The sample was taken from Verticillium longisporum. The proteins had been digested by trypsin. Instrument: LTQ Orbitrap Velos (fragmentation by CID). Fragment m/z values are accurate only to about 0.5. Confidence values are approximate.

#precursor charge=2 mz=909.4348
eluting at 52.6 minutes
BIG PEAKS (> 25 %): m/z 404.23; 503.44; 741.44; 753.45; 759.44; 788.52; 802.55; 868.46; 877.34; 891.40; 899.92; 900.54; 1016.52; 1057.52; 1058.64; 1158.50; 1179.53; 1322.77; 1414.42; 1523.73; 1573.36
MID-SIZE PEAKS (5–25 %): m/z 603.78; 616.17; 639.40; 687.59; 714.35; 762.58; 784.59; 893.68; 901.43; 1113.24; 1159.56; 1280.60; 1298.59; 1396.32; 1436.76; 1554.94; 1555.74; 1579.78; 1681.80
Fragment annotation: 404.23 = y4 | 503.44 = y5 | 616.17 = y6 | 639.40 = b5 | 687.59 = y7 | 753.45 = y14-H2O 2+ | 762.58 = y14 2+ | 788.52 = y8 | 802.55 = b6 | 900.54 = precursor-H2O 2+ | 1016.52 = y10 | 1179.53 = y11 | 1298.59 = b11-NH3 | 1322.77 = y12 | 1414.42 = b12 | 1436.76 = y13 | 1523.73 = y14
What it could be:
1. FM(ox)SNE(me)YDLTALVEAGK	90%
Bonds covered: 10 of 15 | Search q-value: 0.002 | Neutral mass: 1816.855 Da | Residues whose order the peaks leave open: F1-M2, D7-L8, E13-K16